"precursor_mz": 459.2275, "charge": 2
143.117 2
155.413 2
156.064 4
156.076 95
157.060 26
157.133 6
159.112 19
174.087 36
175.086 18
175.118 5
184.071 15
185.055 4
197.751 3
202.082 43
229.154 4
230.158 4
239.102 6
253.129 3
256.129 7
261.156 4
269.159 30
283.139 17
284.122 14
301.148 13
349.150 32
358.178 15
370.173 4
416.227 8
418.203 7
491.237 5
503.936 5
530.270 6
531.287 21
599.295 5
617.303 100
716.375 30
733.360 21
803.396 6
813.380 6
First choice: NSVSNFLH
Probability: 0.99
Next best: none in contention
Modifications: none; Theoretical neutral mass: 916.4403 Da; Intensity explained: 71%; Bond coverage: 7 of 7; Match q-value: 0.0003; Peptide ends: one end was not made by the enzyme; Residues whose order the peaks leave open: none
Peak labels:
156.076 y1
174.087 a2
184.071 b2-H2O
185.055 b2-NH3
202.082 b2
261.156 internal FL
269.159 y2
283.139 b3-H2O
284.122 b3-NH3
301.148 b3
349.150 internal SNF
370.173 b4-H2O
416.227 y3
530.270 y4
599.295 y5-H2O
617.303 y5
716.375 y6
803.396 y7

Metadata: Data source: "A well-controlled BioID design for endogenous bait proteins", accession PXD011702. The sample was sourced from Homo sapiens. The study develops a BioID proximity-labelling design for endogenous p53 in which a T2A-BirA* module is knocked into the TP53 locus and a base editor converts T2A cleavage into a p53-BirA* fusion, giving isogenic control and bait populations. Endogenous-design samples are compared with forced overexpression of p53-BirA* and parental controls by label-free quantification after doxorubicin treatment, in biological triplicate. Experimental condition: strain: HCT116; material: cells; treatment: doxorubicin and biotin; dose: doxorubicin 1 µM; biotin 50 µM; time: 24 h; medium: McCoy's 5A with dialyzed FBS; extract: streptavidin enrichment of biotinylated proteins. Protein cleavage by trypsin. Note that the instrument was Q Exactive. Peaks come from MaxQuant's processed lists, in which most multiply charged fragments are given as 1+.